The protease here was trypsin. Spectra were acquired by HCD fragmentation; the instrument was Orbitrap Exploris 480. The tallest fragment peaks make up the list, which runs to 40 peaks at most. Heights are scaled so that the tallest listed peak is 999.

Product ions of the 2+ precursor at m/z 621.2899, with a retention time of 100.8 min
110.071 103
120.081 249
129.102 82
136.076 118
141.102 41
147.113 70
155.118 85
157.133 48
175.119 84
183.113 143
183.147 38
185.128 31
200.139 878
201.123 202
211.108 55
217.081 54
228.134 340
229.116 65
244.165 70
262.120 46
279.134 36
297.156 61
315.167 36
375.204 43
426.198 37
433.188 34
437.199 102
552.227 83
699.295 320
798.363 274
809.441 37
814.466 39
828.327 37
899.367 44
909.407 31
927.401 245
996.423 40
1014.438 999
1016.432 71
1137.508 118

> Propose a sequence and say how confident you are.
1. NLSEVFDC[+45.9877]IR [0.99]

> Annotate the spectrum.
y1	175.119
y3	437.199
y4	552.227
y5	699.295
y6	798.363
y7	927.401
y8	1014.438
b2	228.134
b3	315.167
y8-H2O	996.423
b2-NH3	211.108
b3-H2O	297.156
b4-H2O	426.198
a2	200.139
int. LS-H2O	183.113
int. LS	201.123
int. SE	217.081
int. EV	229.116
imm. F	120.081

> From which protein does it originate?
Kelch-like protein 41 (Klhl41, Q9ER30), residues 214 to 223; it is shared, with other genes numbering 1.

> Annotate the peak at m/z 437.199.
The peak at m/z 437.199 belongs to y3, i.e. the last 3 residues (CIR), charge 1+.